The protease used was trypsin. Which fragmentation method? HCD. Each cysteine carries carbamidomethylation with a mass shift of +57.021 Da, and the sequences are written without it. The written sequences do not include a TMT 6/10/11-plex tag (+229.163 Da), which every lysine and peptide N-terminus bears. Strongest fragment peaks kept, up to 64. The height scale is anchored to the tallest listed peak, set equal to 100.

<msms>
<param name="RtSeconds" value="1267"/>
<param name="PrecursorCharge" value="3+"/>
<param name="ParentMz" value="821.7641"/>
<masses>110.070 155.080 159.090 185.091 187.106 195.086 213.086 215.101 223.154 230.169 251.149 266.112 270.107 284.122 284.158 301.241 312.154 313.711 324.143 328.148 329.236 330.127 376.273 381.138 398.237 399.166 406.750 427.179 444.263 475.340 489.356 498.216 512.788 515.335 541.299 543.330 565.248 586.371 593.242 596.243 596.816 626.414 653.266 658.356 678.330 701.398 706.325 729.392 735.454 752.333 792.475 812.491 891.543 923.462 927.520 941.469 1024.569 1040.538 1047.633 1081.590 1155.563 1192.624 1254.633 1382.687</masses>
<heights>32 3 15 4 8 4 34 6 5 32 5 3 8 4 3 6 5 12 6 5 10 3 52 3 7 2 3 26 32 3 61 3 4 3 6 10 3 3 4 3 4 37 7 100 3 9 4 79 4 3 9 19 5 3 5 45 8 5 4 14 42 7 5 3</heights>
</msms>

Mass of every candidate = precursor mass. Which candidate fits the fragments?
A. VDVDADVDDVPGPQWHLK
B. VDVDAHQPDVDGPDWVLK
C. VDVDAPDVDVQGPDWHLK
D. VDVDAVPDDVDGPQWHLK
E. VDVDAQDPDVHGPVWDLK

The answer is C.

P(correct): 0.99
Fragment assignments:
376.273	y1+
489.356	y2+
626.414	y3+
313.711	y3++
812.491	y4+
406.750	y4++
927.520	y5+
1024.569	y6+
512.788	y6++
1081.590	y7+
541.299	y7++
329.236	b1+
444.263	b2+
543.330	b3+
658.356	b4+
729.392	b5+
941.469	b7+
1040.538	b8+
1155.563	b9+
1254.633	b10+
1382.687	b11+
398.237	y4-NH3++
1192.624	y8-NH3+
596.816	y8-NH3++
923.462	b7-H2O+
301.241	a1+
515.335	a3+
701.398	a5+
155.080	GP internal
185.091	PD-CO internal
187.106	DV-CO internal
213.086	PD internal
215.101	DV internal
223.154	HL-CO internal
251.149	HL internal
270.107	GPD internal
284.122	DAP internal
312.154	PDV internal
324.143	WH internal
330.127	DVD internal
399.166	PDW internal
427.179	PDVD internal
110.070	immonium H
159.090	immonium W
230.169	whole tag